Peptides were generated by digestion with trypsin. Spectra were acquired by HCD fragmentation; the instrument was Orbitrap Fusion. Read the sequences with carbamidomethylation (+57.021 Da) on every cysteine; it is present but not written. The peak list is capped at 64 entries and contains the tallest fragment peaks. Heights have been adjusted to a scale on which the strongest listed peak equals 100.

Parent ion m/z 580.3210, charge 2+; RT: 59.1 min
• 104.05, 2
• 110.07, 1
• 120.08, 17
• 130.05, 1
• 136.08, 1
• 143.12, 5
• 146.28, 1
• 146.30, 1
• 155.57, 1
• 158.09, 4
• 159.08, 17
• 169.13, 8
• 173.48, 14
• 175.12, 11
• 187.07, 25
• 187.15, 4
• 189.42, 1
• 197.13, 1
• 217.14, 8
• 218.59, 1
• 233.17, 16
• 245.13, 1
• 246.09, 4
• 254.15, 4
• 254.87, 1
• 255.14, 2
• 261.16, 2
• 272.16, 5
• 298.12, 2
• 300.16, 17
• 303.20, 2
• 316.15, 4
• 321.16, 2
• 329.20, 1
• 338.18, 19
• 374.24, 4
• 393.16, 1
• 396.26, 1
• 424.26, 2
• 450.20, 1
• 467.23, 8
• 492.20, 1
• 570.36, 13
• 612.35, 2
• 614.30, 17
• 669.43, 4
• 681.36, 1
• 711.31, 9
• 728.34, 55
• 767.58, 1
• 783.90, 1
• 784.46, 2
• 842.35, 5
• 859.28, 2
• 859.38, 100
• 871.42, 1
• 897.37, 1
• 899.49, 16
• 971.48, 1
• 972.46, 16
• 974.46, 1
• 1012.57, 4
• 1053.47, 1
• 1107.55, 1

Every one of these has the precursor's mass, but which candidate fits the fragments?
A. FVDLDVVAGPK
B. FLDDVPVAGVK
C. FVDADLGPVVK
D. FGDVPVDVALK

FLDDVPVAGVK, listed as B.

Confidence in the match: 99%
Ion assignments: immonium F (120.08), y9 (899.49), a2 (233.17), y6 (570.36), y7 (669.43), y10 (1012.57), y4 (374.24), y8 (784.46), b2 (261.16), y3 (303.20)
Likely interfering peptide: DAIMNFEYR (2+), giving y1 (175.12), b2 (187.07), b3 (300.16), y2 (338.18), y3 (467.23), y4 (614.30), y5 (728.34), y6 (859.38), y7 (972.46)